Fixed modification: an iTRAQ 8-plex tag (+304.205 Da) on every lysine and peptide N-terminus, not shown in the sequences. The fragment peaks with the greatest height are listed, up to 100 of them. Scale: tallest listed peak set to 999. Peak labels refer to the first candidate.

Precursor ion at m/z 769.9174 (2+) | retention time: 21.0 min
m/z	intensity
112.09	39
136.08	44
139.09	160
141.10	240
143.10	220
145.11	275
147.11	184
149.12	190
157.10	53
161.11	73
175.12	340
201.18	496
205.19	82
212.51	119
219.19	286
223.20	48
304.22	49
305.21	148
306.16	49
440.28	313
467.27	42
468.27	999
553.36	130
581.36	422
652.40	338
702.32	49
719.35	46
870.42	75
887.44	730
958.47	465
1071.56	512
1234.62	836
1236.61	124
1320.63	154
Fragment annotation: 175.12 -> y1; 306.16 -> y2; 719.35 -> y7; 887.44 -> y9; 958.47 -> y10; 1071.56 -> y11; 468.27 -> b1; 581.36 -> b2; 652.40 -> b3; 702.32 -> y7-NH3; 440.28 -> a1; 553.36 -> a2; 112.09 -> immonium R-NH3; 136.08 -> immonium Y; 305.21 -> intact tag
Best candidate: YLAPAGPTGTMR (prob. 99%)
Modified residues: only the fixed ones
Elemental formula: C61[13C]7H111N18[15N]O19S
Precursor error: -1.8 ppm
Share of listed intensity explained: 55%
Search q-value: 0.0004
Protein's organism: Acanthochromis polyacanthus
Neutral mass: 1537.820 Da

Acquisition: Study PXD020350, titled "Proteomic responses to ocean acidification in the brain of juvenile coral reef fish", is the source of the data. The material is from Acanthochromis polyacanthus. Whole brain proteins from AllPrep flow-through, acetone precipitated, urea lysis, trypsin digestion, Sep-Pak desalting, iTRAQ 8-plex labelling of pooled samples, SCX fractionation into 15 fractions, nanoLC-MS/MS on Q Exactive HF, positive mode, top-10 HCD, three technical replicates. Enzyme used for proteolysis: trypsin. MS used: Q Exactive HF.